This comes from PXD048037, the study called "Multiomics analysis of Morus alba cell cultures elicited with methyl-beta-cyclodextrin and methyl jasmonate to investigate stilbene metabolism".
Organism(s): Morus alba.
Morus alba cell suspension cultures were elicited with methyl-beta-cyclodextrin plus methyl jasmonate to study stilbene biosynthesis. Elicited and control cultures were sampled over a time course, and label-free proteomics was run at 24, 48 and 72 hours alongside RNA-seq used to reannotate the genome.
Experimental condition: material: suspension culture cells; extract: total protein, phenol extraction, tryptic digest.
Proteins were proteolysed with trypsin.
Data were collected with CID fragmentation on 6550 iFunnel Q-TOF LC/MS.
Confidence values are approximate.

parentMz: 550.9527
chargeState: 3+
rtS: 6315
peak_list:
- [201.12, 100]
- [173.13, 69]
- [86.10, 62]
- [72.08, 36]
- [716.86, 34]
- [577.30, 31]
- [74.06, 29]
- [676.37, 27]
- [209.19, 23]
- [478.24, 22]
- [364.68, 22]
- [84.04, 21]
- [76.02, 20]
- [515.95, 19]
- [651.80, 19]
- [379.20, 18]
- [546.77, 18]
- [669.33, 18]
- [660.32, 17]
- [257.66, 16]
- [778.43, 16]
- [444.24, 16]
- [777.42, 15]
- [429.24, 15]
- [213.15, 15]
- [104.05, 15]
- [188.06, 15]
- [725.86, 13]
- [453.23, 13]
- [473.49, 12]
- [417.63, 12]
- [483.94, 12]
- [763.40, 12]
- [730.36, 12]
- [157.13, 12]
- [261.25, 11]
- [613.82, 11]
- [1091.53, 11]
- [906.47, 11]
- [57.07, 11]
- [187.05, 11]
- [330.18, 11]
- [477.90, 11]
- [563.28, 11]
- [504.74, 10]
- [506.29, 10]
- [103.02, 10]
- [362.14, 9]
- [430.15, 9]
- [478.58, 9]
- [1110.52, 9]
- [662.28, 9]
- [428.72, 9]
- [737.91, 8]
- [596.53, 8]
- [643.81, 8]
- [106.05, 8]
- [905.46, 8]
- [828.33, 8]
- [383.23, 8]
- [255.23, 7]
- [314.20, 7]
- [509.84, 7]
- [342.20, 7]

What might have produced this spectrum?
SLLDLTCQTVADMIK
Conf.: secure, 99%

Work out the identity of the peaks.
74.06 y1++, 577.30 y5, 676.37 y6, 777.42 y7, 905.46 y8, 453.23 y8++, 504.74 y9++, 669.33 y12++, 725.86 y13++, 201.12 b2, 314.20 b3, 429.24 b4, 330.18 y6-NH3++, 444.24 y8-H2O++, 1091.53 y10-H2O, 660.32 y12-H2O++, 716.86 y13-H2O++, 173.13 a2, 342.20 internal LLD, 72.08 immonium V, 84.04 immonium Q-NH3, 86.10 immonium L/I, 104.05 immonium M

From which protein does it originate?
SKP1-like protein (L484_008376, W9RXC8, Morus notabilis), residues 113 to 127 (shared; other genes: 1).

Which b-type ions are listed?
b2, b3 and b4.

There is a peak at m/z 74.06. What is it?
m/z 74.06, ion y1++, the last residue (K), charge 2+.

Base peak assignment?
You are looking at b2 at m/z 201.12, which corresponds to the first 2 residues (SL), charge 1+.